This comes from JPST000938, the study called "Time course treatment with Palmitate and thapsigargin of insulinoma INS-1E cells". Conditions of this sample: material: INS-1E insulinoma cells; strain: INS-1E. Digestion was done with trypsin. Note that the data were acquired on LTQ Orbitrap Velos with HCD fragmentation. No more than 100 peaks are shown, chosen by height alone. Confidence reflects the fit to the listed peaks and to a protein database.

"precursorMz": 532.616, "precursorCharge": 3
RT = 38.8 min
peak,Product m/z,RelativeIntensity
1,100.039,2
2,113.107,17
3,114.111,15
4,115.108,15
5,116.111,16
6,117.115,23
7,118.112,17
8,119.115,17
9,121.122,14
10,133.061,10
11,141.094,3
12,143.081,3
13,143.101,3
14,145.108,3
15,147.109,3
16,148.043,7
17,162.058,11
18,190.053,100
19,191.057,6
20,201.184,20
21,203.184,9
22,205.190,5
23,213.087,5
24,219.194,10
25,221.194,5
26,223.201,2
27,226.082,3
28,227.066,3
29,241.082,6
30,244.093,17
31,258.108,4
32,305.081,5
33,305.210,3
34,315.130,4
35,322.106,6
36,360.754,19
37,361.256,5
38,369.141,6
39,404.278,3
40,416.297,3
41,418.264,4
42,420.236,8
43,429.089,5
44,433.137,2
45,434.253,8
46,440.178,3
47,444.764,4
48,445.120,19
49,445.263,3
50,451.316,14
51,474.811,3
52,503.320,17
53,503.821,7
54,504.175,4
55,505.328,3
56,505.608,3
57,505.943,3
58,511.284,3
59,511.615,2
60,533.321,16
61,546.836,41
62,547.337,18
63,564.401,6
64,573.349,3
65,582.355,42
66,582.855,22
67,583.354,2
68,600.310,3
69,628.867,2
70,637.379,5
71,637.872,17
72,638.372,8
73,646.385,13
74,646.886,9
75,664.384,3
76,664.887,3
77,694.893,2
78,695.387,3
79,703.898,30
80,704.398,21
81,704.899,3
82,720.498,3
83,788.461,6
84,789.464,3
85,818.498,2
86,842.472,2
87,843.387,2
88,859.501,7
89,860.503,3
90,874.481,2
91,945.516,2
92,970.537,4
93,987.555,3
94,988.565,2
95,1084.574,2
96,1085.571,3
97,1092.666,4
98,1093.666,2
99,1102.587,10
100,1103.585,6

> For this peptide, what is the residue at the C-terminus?
K, that is, lysine.

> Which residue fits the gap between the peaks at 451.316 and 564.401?
The distance between the peaks is 113.085, which fits the residue mass of leucine or isoleucine (L/I), 113.084.

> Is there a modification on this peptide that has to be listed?
Yes, list acetylation on the N-terminus, oxidation on M1 and an iTRAQ 8-plex tag on K11.

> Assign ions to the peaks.
y1 at 451.316; y2 at 564.401; y3 at 720.498; y3++ at 360.754; y4++ at 418.264; y5++ at 474.811; y6++ at 503.320; y7 at 1092.666; y7++ at 546.836; y8++ at 582.355; y9++ at 646.385; y10++ at 703.898; b1 at 190.053; b2 at 305.081; b3 at 433.137; b4 at 504.175; y4-NH3 at 818.498; y8-H2O++ at 573.349; y9-H2O++ at 637.379; y9-NH3++ at 637.872; y10-H2O++ at 694.893; y10-NH3++ at 695.387; b2-CH4SO at 241.082; b3-CH4SO at 369.141; b4-CH4SO at 440.178; a1 at 162.058; precursor-CH4SO+++ at 511.284; internal DQ at 244.093; internal DQA at 315.130; tag ion at 305.210; reporter at 113.107; reporter at 114.111; reporter at 115.108; reporter at 116.111; reporter at 117.115; reporter at 118.112; reporter at 119.115; reporter at 121.122; b1 iso1 at 191.057; y3++ iso1 at 361.256; y6++ iso1 at 503.821; precursor-CH4SO+++ iso1 at 511.615; y7++ iso1 at 547.337; y8++ iso1 at 582.855; y8++ iso2 at 583.354; y9-NH3++ iso1 at 638.372; y9++ iso1 at 646.886; y10++ iso1 at 704.398; y10++ iso2 at 704.899; y7 iso1 at 1093.666

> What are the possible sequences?
1. (ac)-M(ox)DQASGLDRLK(itraq8)	0.99